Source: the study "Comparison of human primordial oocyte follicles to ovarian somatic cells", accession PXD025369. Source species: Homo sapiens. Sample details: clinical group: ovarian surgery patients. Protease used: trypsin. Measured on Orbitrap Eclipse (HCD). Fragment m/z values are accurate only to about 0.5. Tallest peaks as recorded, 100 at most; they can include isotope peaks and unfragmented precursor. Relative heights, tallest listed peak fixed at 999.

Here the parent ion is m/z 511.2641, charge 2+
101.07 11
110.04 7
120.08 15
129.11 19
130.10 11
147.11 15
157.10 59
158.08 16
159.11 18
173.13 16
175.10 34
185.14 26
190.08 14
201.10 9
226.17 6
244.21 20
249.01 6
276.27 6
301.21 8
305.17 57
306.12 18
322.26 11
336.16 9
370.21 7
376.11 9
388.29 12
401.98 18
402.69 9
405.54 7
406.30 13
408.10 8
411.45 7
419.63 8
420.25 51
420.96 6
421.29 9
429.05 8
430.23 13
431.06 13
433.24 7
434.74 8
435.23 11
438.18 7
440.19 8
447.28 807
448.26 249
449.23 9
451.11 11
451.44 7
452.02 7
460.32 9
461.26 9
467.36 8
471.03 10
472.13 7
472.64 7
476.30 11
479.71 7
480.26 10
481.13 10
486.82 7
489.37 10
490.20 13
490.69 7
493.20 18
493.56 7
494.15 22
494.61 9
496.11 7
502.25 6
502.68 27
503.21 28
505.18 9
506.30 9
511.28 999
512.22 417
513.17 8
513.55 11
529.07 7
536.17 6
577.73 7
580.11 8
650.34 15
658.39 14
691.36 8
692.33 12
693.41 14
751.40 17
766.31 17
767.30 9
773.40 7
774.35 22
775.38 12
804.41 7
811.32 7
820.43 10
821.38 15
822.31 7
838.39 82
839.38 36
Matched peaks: no ion series assigned
Best hit: none found